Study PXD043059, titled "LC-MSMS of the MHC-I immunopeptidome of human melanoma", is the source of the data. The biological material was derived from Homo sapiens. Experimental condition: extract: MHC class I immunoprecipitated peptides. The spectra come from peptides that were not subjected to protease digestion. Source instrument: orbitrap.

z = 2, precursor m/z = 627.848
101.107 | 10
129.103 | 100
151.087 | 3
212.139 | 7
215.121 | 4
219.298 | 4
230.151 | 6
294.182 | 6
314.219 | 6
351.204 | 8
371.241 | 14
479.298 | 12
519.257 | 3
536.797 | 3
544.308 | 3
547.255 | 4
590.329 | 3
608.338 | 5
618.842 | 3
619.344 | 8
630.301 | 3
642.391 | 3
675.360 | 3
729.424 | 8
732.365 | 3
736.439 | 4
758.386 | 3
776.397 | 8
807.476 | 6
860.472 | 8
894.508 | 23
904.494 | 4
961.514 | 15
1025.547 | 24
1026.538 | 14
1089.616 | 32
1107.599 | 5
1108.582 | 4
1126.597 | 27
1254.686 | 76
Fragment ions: 294.182 -> y2 +KF; 351.204 -> y3 +G; 479.298 -> y4 +K; 608.338 -> y5 +E; 736.439 -> y6 +K; 807.476 -> y7 +A; 894.508 -> y8 +S; 1025.547 -> y9 +M; 1126.597 -> y10 +T; 230.151 -> b2 +KT; 519.257 -> b5 +MSA; 776.397 -> b7 +KE; 904.494 -> b8 +K; 961.514 -> b9 +G; 1089.616 -> b10 +K; 590.329 -> y5-H2O; 1108.582 -> y10-H2O; 212.139 -> b2-H2O; 758.386 -> b7-H2O; 536.797 -> b10-NH3^2; 101.107 -> a1; 618.842 -> parent-H2O^2; 1254.686 -> parent; 314.219 -> int. KGK
Candidate: KTMSAKEKGKF - 99%
Formula: C55H95N15O16S | Monoisotopic mass: 1253.6802 Da | Matched intensity: 62% | Backbone bonds with an ion: 10 of 10 | Measured neutral mass: 1253.681 Da | Residues the ladder does not order: none